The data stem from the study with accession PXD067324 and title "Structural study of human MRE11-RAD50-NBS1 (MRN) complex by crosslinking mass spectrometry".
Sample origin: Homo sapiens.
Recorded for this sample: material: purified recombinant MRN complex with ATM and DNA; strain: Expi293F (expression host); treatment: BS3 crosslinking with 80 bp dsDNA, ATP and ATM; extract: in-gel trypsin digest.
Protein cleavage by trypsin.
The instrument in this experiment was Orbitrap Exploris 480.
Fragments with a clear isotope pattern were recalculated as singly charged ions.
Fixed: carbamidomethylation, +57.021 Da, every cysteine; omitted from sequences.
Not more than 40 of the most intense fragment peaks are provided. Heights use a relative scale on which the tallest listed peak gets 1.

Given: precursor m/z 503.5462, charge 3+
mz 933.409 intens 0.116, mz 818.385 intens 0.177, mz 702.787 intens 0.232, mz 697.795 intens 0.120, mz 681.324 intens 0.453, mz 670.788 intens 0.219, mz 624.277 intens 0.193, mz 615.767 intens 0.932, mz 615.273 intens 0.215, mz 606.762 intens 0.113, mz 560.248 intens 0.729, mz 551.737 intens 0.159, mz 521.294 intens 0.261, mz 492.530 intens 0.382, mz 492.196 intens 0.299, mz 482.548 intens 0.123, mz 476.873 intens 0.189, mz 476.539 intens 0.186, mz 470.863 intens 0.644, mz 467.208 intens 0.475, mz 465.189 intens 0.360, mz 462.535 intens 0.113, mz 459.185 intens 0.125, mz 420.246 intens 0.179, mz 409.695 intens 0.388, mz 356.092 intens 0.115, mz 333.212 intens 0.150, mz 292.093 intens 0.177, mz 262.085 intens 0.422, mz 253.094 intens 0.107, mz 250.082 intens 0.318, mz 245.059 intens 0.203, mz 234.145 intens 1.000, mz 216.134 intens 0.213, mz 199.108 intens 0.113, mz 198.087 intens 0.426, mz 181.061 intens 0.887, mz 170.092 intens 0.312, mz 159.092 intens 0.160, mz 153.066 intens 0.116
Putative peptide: NM(+15.99)QWDHCTSVSK
Chance of being right: 99%
Alternative assignments: none
Formula: C61H93N19O22S2
Calculated mass: 1507.6184 Da
Intensity explained: 59%
Cleavages seen: 10 of 11
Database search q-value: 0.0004
Organism: Homo sapiens
Observed mass: 1507.617 Da
Order not shown by the fragments: S11-K12
Annotated peaks:
- y2 +SK, 234.15
- y3 +V, 333.21
- y4 +S, 420.25
- y5 +T, 521.29
- y6 +C, 681.32
- y7 +H, 818.39
- y7^2+, 409.70
- y8 +D, 933.41
- y8^2+, 467.21
- y9^2+ +W, 560.25
- y10^2+ +Q, 624.28
- y11^2+ +M(+15.99), 697.80
- b2 +NM(+15.99), 262.09
- y2-18, 216.13
- y9-17^2+, 551.74
- y10-18^2+, 615.27
- y10-17^2+, 615.77
- b2-64, 198.09
- b2-17, 245.06
- internal-DH, 253.09
- immonium W, 159.09